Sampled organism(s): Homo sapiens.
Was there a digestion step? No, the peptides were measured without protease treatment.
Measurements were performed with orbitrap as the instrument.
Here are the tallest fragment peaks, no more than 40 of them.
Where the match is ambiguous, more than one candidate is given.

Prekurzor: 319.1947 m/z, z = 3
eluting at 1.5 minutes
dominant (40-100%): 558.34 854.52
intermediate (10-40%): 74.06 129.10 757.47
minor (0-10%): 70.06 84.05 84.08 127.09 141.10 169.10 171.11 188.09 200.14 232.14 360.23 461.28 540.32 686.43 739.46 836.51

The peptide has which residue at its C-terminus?
R (arginine).

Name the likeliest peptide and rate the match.
* TPAKPTKGR (0.99)

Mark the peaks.
* 232.14 = y2
* 360.23 = y3
* 461.28 = y4
* 558.34 = y5
* 686.43 = y6
* 757.47 = y7
* 854.52 = y8
* 540.32 = y5-18
* 739.46 = y7-18
* 836.51 = y8-18
* 74.06 = a1
* 171.11 = a2
* 141.10 = internal PA-28
* 169.10 = internal PA
* 200.14 = internal AK
* 70.06 = imm(P)
* 84.08 = imm(K-17)